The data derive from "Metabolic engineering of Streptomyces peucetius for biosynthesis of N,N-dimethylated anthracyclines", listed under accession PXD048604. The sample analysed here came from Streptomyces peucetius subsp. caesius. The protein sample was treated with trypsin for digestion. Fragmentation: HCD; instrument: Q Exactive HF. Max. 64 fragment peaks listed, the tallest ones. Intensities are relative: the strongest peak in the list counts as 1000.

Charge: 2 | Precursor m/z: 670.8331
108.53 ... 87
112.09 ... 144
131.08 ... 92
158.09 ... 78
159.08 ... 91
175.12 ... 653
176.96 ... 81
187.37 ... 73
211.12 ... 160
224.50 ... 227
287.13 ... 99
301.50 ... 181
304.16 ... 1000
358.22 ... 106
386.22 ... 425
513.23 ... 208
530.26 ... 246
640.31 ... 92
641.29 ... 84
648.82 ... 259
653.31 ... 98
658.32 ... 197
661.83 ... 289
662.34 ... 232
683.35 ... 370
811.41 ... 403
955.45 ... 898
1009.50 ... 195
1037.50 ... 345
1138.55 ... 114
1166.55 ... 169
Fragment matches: 175.12 y1 +R, 304.16 y2 +E, 530.26 y4 +PE, 658.32 y5 +Q, 955.45 y8 +PAE, 159.08 b2 +GT, 386.22 b4 +AR, 683.35 b7 +PAE, 811.41 b8 +Q, 1037.50 b10 +PE, 1166.55 b11 +E, 158.09 y1-NH3, 287.13 y2-NH3, 513.23 y4-NH3, 640.31 y5-H2O, 641.29 y5-NH3, 131.08 a2, 358.22 a4, 1138.55 a11, 661.83 prec-H2O(2+), 112.09 imm R-NH3
Suggested sequence: GTARPAEQPEER
ID confidence: confident
PTMs: none
Monoisotopic mass: 1339.6480 Da
Explained intensity: 79%
Cleavages seen: 6 of 11
Order not shown by the fragments: G1-T2, A3-R4, P5-E7, P9-E10